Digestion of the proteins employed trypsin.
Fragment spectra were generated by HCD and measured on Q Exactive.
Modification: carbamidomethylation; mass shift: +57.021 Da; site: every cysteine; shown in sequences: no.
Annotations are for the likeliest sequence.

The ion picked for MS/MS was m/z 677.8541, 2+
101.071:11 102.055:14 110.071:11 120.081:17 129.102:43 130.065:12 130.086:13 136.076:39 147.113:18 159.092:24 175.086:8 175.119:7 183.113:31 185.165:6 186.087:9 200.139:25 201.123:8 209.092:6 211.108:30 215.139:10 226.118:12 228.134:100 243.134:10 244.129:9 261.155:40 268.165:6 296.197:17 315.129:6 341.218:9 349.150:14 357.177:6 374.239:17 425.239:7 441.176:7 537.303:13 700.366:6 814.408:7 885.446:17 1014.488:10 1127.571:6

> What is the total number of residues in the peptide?
Its length is 11 residues.

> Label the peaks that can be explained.
immonium E: 102.06
y(1)-H2O: 129.10
y(1)-NH3: 130.09
immonium Y: 136.08
y(1): 147.11
int. AN: 186.09
a(2): 200.14
b(2)-NH3: 211.11
int. LE-CO: 215.14
b(2): 228.13
int. LE: 243.13
y(2)-NH3: 244.13
y(2): 261.16
int. EAN: 315.13
b(3): 341.22
int. ANY: 349.15
int. NLE: 357.18
y(3): 374.24
int. NYY: 441.18
y(4): 537.30
y(5): 700.37
y(6): 814.41
y(7): 885.45
y(8): 1014.49
y(9): 1127.57

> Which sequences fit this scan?
1) LNLEANYYINK [99%]

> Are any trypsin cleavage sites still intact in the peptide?
Zero missed sites.

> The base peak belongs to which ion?
Ion: b(2). m/z: 228.134. Corresponds to the first 2 residues (LN), charge 1+.

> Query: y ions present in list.
y1, y2, y3, y4, y5, y6, y7, y8 and y9.